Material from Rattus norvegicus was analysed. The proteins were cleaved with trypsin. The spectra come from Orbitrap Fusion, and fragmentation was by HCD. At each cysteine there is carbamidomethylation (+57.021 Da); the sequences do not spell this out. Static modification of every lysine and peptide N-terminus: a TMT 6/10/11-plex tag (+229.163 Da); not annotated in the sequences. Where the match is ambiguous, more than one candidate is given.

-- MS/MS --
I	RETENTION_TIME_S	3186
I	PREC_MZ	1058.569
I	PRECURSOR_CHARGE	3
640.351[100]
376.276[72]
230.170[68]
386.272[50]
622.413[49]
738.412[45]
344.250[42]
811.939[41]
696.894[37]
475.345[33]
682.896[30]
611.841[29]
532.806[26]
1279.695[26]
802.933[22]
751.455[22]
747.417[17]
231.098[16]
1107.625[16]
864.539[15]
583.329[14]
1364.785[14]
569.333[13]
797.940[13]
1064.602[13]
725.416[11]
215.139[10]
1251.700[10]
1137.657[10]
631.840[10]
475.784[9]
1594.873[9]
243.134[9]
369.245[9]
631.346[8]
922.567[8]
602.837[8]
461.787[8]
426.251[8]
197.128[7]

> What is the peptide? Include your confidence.
RPPPSSVNTGGITEIMAEGGELEFVK [99%]

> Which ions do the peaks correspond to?
- int. IT-H2O, 197.13
- int. IT, 215.14
- intact tag, 230.17
- int. TE, 231.10
- int. EI, 243.13
- y1, 376.28
- b1, 386.27
- b6 2+, 426.25
- y2, 475.35
- b7 2+, 475.78
- b8 2+, 532.81
- b9 2+, 583.33
- b10-H2O 2+, 602.84
- b10 2+, 611.84
- y3, 622.41
- b11-H2O 2+, 631.35
- b11-NH3 2+, 631.84
- b11 2+, 640.35
- b12 2+, 696.89
- b13-H2O 2+, 738.41
- b13 2+, 747.42
- y4, 751.46
- b14-H2O 2+, 802.93
- b14 2+, 811.94
- y5, 864.54
- b8, 1064.60
- y8, 1107.63
- a11, 1251.70
- b11, 1279.70

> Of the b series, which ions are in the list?
b1, b6, b7, b8, b9, b10, b11, b12, b13 and b14.

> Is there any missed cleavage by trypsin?
Missed cleavages: none.

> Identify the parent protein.
U6 small nuclear RNA (adenine-(43)-N(6))-methyltransferase (Mettl16, D3Z9M1), residues 204 to 229.

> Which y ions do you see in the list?
y1, y2, y3, y4, y5 and y8.